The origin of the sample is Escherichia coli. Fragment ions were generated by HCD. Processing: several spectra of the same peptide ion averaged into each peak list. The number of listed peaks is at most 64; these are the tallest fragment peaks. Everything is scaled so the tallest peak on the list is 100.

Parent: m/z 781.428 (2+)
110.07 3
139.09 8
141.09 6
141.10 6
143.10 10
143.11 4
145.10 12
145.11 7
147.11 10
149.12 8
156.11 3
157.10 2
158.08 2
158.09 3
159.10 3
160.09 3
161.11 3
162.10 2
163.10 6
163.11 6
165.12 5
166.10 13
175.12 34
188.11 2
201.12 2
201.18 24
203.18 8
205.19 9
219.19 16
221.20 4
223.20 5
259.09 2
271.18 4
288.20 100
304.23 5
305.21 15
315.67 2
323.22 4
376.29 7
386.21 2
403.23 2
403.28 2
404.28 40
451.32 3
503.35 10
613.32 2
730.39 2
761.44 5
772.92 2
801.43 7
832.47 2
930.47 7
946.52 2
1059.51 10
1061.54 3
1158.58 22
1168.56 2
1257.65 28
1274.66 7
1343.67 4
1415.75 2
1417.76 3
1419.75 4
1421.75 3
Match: [+304.2054]-VVEEANNVDIR (very strong, 99%)
PTMs: an iTRAQ 8-plex tag on the N-terminus
Explained intensity: 53%
Protein match: tRNA sulfurtransferase (thiI, P77718)
Fragment assignments: y1-NH3 = 158.09, y1 = 175.12, internal-EE = 259.09, y2-NH3 = 271.18, y2 = 288.20, tag ion = 305.21, a1 = 376.29, y3-NH3 = 386.21, y3 = 403.23, b1 = 404.28, b2 = 503.35, y6 = 730.39, b4 = 761.44, prec-NH3++ = 772.92, y7 = 801.43, b5 = 832.47, y8 = 930.47, b6 = 946.52, y9 = 1059.51, y10 = 1158.58, b9 = 1274.66